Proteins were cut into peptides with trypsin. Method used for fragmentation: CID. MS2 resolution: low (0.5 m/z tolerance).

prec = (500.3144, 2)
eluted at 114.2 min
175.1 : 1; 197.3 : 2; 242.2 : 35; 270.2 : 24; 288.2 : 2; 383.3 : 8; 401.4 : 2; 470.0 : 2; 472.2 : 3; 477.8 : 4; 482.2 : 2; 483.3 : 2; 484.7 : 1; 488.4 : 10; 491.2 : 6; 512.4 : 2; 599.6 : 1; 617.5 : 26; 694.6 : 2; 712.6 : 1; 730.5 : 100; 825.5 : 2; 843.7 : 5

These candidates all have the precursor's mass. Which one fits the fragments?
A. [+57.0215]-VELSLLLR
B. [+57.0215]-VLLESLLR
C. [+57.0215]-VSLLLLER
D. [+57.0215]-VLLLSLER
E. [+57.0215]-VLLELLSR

Candidate B, [+57.0215]-VLLESLLR. Per candidate, the matched b and y ions number 7 for A, 13 for B, 4 for C, 7 for D and 9 for E.

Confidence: 85%
Explained peaks: 242.2 [a(2)], 270.2 [b(2)], 288.2 [y(2)], 383.3 [b(3)], 401.4 [y(3)], 488.4 [y(4)], 512.4 [b(4)], 617.5 [y(5)], 730.5 [y(6)], 843.7 [y(7)]